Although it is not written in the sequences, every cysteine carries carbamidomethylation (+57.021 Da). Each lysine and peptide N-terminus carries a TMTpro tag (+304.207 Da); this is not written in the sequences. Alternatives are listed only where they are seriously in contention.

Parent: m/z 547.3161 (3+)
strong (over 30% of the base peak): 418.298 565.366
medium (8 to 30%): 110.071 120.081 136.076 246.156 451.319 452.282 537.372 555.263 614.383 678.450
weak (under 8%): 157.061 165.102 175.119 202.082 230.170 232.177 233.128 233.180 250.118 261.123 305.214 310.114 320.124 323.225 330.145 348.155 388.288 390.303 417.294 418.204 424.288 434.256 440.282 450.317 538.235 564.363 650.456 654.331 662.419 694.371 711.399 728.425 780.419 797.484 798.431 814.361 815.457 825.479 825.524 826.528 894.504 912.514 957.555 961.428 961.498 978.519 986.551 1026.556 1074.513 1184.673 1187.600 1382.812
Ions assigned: y1 at 451.32, y2 at 614.38, y3 at 728.43, y4 at 815.46, y5 at 978.52, b1 at 418.30, b2 at 565.37, b3 at 662.42, b4 at 825.48, b5 at 912.51, b6 at 1026.56, y3-NH3 at 711.40, y4-NH3 at 798.43, y5-NH3 at 961.50, b5-H2O at 894.50, a1 at 390.30, a2 at 537.37, a4 at 797.48, int(SN) at 202.08, int(PY-CO) at 233.13, int(PY) at 261.12, int(PYS-H2O) at 330.15, int(PYS) at 348.16, F immonium at 120.08, Y immonium at 136.08, whole tag at 305.21
Suggested sequence: LFPYSNYK
Estimated probability: 99%
Mods: only the fixed ones
Calculated mass: 1638.9267 Da
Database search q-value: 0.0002
Measured neutral mass: 1638.926 Da
Probable co-eluting peptide: FLLFCVHGDAR (3+), giving y1 at 175.12, y2 at 246.16, y4 at 418.20, y5 at 555.26, y6 at 654.33, b3 at 678.45, y7 at 814.36, y8 at 961.43, y9 at 1074.51, y10 at 1187.60

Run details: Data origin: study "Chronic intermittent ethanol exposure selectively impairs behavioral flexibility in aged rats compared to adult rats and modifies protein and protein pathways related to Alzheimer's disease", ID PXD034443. Biological source: Rattus norvegicus. Sample conditions: material: hippocampus; time: aged (70 weeks old at start); tmt mix: ethanol gavage and water gavage rats; fraction: 23. The digest was prepared with trypsin. Measured on Q Exactive HF.